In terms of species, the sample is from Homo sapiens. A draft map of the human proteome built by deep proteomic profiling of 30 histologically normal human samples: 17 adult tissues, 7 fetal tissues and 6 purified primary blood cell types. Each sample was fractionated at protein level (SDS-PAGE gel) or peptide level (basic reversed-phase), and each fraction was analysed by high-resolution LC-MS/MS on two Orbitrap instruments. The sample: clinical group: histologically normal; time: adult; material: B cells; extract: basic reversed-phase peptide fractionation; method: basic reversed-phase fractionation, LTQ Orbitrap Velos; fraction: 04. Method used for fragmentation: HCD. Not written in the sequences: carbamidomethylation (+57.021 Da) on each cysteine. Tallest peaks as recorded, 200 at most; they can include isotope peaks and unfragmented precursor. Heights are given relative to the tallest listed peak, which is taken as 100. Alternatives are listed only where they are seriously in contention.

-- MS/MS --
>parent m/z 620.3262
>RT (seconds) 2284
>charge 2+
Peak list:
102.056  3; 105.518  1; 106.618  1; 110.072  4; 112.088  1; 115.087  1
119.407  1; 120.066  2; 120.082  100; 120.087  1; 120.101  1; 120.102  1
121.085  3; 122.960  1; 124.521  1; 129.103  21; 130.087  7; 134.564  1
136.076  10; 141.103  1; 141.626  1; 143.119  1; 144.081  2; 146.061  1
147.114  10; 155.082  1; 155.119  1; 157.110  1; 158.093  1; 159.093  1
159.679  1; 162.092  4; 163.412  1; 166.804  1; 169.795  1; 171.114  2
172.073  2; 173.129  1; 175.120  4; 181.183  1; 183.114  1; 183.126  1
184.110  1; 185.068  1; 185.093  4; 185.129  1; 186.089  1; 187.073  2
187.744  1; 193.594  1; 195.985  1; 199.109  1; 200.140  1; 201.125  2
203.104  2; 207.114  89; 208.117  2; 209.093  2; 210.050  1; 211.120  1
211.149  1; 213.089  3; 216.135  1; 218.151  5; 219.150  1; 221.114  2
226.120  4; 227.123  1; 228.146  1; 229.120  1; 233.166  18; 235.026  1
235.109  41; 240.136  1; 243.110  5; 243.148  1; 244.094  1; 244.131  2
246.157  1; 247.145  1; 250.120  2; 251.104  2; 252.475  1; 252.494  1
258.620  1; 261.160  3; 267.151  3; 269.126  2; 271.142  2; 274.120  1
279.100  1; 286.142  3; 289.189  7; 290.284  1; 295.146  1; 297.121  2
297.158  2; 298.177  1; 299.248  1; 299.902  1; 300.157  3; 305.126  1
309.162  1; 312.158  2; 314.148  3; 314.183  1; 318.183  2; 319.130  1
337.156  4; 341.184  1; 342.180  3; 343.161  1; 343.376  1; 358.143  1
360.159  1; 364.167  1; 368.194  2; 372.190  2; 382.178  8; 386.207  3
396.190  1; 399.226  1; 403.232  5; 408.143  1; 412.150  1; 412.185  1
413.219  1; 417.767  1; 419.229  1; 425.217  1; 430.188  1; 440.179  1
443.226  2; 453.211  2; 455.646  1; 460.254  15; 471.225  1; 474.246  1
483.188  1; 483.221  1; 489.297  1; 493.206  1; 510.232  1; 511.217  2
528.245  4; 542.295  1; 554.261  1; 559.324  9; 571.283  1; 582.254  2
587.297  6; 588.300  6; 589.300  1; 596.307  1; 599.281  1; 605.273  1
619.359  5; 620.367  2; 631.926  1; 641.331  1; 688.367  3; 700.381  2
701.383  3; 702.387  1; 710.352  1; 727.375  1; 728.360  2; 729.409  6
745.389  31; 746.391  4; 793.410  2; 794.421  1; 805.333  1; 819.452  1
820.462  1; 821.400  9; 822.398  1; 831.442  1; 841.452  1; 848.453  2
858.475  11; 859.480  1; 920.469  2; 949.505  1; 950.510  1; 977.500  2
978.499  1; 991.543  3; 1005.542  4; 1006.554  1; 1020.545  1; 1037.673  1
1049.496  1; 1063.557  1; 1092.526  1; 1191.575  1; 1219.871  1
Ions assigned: Imm-E (102.056); Imm-F (120.082); y1-18 (129.103); y1-17 (130.087); int. LG-28 (143.119); y1 (147.114); int. NA-28 (158.093); int. LG (171.114); int. GN (172.073); int. NA (186.089); int. GE (187.073); y2-18 (200.140); y2-17 (201.125); a2 (207.114); a2 M+1 (208.117); y2 (218.151); int. EV (229.120); int. FL-28 (233.166); b2 (235.109); int. GNA (243.110); int. FL (261.160); int. FF-28 (267.151); int. VGN (271.142); int. GEV (286.142); y3 (289.189); int. FF (295.146); int. LGE (300.157); int. GNAA (314.148); int. FLG (318.183); int. VGNA (342.180); int. GEVG (343.161); b3-18 (364.167); b3 (382.178); y4-17 (386.207); int. LGEV (399.226); y4 (403.232); y5-17 (443.226); y5 (460.254); y6-17 (542.295); y6 (559.324); y7 (688.367); y8-18 (727.375); y8-17 (728.360); y8 (745.389); y8 M+1 (746.391); y9-17 (841.452); y9 (858.475); y9 M+1 (859.480); y10 (1005.542); y10 M+1 (1006.554)
Peptide candidates:
1. SFFLGEVGNAAK	confident
Monoisotopic mass: 1238.6295 Da; Mass error: +6.7 ppm; Share of listed intensity explained: 68%; Bonds covered: 10 of 11; From protein: Cytokine-like nuclear factor N-PAC (GLYR1, Q49A26)